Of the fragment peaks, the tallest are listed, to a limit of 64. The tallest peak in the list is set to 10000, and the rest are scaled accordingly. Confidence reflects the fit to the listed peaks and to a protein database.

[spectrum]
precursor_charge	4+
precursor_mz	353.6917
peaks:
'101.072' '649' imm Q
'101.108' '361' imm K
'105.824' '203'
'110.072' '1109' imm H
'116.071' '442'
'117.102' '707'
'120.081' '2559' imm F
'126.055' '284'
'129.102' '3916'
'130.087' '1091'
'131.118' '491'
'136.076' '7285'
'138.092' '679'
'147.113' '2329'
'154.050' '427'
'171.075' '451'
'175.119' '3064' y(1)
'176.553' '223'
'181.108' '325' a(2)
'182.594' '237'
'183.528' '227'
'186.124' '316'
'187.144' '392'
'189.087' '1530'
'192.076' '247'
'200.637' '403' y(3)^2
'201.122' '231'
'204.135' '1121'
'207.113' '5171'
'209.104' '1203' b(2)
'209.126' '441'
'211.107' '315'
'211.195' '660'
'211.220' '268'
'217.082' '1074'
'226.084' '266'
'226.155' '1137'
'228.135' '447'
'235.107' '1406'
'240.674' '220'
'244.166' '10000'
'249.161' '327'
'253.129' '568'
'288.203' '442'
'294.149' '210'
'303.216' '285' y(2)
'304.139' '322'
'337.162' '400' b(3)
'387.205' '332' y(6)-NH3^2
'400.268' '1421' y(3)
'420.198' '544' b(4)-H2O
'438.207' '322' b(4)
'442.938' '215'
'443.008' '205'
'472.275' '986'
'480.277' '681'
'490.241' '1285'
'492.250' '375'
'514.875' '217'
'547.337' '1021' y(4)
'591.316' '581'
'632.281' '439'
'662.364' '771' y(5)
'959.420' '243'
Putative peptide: AHQTALQDFPKR (prob. 0.99)
Formula: C62H98N20O18
Share of listed intensity explained: 22%
Bond coverage: 8 of 11
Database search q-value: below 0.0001
Measured neutral mass: 1410.738 Da

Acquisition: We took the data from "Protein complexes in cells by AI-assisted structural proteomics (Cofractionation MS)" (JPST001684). Organism of origin: Bacillus subtilis subsp. subtilis str. 168. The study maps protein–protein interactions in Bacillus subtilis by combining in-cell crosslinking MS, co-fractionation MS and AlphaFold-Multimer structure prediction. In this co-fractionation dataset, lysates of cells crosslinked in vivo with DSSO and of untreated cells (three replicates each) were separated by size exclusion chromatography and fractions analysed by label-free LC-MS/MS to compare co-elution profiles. Conditions of this sample: strain: 168. Digestion was done with trypsin. The instrument was Q Exactive.